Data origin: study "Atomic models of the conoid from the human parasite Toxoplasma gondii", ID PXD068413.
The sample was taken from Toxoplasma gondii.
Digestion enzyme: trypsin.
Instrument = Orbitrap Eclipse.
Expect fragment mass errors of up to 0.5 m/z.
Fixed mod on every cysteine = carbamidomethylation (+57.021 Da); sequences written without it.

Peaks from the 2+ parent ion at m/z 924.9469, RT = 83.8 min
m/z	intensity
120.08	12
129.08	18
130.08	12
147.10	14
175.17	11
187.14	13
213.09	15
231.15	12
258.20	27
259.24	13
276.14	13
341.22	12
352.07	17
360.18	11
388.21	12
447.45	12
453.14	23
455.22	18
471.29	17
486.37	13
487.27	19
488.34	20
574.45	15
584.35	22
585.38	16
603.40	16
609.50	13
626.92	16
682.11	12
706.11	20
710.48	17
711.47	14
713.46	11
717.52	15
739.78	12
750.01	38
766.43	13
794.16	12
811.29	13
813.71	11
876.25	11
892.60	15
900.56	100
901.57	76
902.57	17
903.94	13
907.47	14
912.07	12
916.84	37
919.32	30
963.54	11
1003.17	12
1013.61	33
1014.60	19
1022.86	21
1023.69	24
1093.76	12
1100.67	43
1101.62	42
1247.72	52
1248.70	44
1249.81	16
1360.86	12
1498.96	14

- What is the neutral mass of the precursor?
  From (m/z − 1.00728) × 2 we get 1847.879 Da.

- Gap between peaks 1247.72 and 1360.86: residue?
  The residue mass of leucine or isoleucine (L/I) is 113.08, which matches the gap of 113.14.

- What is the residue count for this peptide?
  16 amino acid residues.

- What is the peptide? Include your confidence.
  EEETLFSLPAEDAELR - 0.99

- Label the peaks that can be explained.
  120.08  imm. F
175.17  y1
231.15  a2
360.18  a3
388.21  b3
471.29  b4-H2O or y4-NH3
488.34  y4
574.45  a5
584.35  b5-H2O
603.40  y5
900.56  y8
916.84  precursor-NH3(2+)
1013.61  y9
1014.60  y9 isotope
1100.67  y10
1247.72  y11
1248.70  y11 isotope
1360.86  y12

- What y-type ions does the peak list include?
  y1, y4, y5, y8, y9, y10, y11 and y12.